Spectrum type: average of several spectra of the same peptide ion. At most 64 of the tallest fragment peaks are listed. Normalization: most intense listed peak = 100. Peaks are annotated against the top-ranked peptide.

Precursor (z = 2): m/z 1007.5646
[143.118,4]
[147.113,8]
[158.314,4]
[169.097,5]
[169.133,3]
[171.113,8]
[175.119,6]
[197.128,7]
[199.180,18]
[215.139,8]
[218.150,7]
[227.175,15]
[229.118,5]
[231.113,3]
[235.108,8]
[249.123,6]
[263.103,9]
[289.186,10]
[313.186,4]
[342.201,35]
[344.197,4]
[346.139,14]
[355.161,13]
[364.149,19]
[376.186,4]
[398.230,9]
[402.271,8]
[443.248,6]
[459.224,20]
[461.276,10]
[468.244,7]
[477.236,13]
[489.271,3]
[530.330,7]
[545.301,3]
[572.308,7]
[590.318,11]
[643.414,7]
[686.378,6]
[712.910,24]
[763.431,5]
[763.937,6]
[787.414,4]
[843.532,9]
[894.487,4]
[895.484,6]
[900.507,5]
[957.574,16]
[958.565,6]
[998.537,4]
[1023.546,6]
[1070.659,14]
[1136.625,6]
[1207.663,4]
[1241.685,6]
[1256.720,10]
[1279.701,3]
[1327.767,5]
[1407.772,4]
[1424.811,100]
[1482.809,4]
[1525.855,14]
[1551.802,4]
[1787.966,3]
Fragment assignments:
y1+ +K: 147.113
y2+ +A: 218.150
y3+ +A: 289.186
y4+ +L: 402.271
y5+ +Q: 530.330
y6+ +L: 643.414
y8+ +SL: 843.532
y9+ +N: 957.574
y10+ +L: 1070.659
y11+ +E[Carbamidomethyl]: 1256.720
y12+ +A: 1327.767
y13+ +P: 1424.811
y13++: 712.910
y14+ +T: 1525.855
y14++: 763.431
y16+ +DF: 1787.966
y16++: 894.487
b2+ +LL: 227.175
b3+ +D: 342.201
b4+ +F: 489.271
b5+ +T: 590.318
b5-H2O+: 572.308
a2+: 199.180
a4+: 461.276
int. PA: 169.097
int. LD: 229.118
int. FT-H2O: 231.113
int. DF-CO: 235.108
int. FT: 249.123
int. DF: 263.103
int. QLA: 313.186
int. DFT-H2O: 346.139
int. PAE[Carbamidomethyl]: 355.161
int. DFT: 364.149
int. LDF: 376.186
int. PAE[Carbamidomethyl]L: 468.244
int. LDFT: 477.236
y14++ 13C: 763.937
y9+ 13C: 958.565
Peptide candidates:
  LLDFTPAE[Carbamidomethyl]LNSLLQLAAK, probability 99%
Modified residues: carbamidomethylation on E8
Molecular formula: C92H152N22O28
Bonds covered: 15 of 17
Protein match: Ornithine carbamoyltransferase subunit I (argI, P04391)
Position in protein: 12-29
Residues the ladder does not order: S11-L12

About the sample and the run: organism=Escherichia coli. Fragmented using HCD.